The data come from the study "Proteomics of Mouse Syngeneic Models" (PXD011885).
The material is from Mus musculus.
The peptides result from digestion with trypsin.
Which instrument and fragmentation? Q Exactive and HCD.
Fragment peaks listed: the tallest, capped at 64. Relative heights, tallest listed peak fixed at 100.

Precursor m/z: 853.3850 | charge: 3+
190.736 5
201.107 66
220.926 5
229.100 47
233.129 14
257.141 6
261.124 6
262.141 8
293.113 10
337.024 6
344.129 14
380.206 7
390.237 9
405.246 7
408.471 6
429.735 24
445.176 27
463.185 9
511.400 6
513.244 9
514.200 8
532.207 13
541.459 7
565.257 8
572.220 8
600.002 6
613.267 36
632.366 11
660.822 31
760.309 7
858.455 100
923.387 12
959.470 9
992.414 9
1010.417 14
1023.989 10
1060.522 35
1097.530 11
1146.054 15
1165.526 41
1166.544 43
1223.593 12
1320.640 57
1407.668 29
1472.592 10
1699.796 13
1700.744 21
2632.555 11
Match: PMPMDTSVYESPYSDPEELKDK (firm, 99%)
Mods: none
Molecular formula: C111H168N24O41S2
Calculated mass: 2557.1240 Da
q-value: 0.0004
Observed mass: 2557.133 Da
Residues whose order the peaks leave open: P1-M2, P3-D5, T6-S7, Y9-E10, S14-D15, P16-E17, E18-L19, D21-K22
Fragment assignments:
* 201.11 = a2
* 229.10 = b2
* 233.13 = internal PY-CO
* 261.12 = internal PY
* 262.14 = y2
* 293.11 = internal YE
* 344.13 = internal PMD
* 390.24 = y3
* 429.74 = y7^2+
* 445.18 = internal PMDT
* 463.19 = internal PYSD
* 532.21 = internal PMDTS
* 572.22 = b5
* 632.37 = y5
* 660.82 = y11^2+
* 760.31 = b7
* 858.46 = y7
* 1060.52 = y9
* 1165.53 = y20^2+
* 1223.59 = y10
* 1320.64 = y11
* 1407.67 = y12
* 1699.80 = y14